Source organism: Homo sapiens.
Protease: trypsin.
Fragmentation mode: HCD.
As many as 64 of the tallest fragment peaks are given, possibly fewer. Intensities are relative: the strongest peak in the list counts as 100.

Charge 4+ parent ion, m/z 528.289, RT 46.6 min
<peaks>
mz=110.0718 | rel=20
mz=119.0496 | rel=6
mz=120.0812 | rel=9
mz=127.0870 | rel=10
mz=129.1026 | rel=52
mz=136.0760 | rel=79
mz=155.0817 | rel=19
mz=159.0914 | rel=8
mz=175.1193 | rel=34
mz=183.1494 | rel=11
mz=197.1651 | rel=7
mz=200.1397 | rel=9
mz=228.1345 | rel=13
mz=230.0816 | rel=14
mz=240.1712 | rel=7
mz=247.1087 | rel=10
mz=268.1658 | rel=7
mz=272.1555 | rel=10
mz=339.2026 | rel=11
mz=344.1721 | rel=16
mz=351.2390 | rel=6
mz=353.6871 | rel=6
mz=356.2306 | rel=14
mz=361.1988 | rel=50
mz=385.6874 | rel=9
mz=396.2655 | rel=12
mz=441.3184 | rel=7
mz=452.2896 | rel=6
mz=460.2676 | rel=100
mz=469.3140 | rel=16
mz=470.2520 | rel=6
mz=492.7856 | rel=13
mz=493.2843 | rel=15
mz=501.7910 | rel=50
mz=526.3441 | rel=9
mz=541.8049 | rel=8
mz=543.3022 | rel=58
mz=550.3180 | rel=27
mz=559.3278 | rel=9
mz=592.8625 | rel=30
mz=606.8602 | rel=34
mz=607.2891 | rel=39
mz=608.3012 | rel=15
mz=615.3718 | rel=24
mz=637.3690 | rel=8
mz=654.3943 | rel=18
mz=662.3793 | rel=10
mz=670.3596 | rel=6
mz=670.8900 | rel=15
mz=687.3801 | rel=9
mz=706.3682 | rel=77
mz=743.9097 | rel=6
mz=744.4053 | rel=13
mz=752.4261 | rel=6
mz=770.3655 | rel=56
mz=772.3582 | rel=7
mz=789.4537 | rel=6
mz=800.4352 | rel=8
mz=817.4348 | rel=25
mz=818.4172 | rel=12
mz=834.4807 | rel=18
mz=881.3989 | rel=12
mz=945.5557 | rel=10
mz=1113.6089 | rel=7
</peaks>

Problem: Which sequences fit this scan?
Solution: KLNLGQYKGPIQYM(ox)VWR
Estimated probability: 0.99

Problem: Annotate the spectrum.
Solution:
127.0870,int. GP-CO
136.0760,imm(Y)
155.0817,int. GP
159.0914,imm(W)
175.1193,y1
200.1397,int. LN-CO
228.1345,int. LN
268.1658,int. GPI
339.2026,b3-NH3
344.1721,y2-NH3
353.6871,y5-CH4SO^2
356.2306,b3
361.1988,y2
385.6874,y5^2
441.3184,a4
452.2896,b4-NH3
460.2676,y3
469.3140,b4
492.7856,b9-H2O^2
493.2843,b9-H2O^2 M+1
501.7910,b9^2
541.8049,b10-NH3^2
543.3022,y4-CH4SO
550.3180,b10^2
606.8602,b11^2
637.3690,b6-NH3
654.3943,b6
662.3793,b12-NH3^2
670.8900,b12^2
706.3682,y5-CH4SO
743.9097,b13-NH3^2
752.4261,b13^2
770.3655,y5
800.4352,b7-NH3
881.3989,y6-NH3
945.5557,b8

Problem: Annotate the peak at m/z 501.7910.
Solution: That's b9^2 at m/z 501.7910, in other words the first 9 residues (KLNLGQYKG), charge 2+.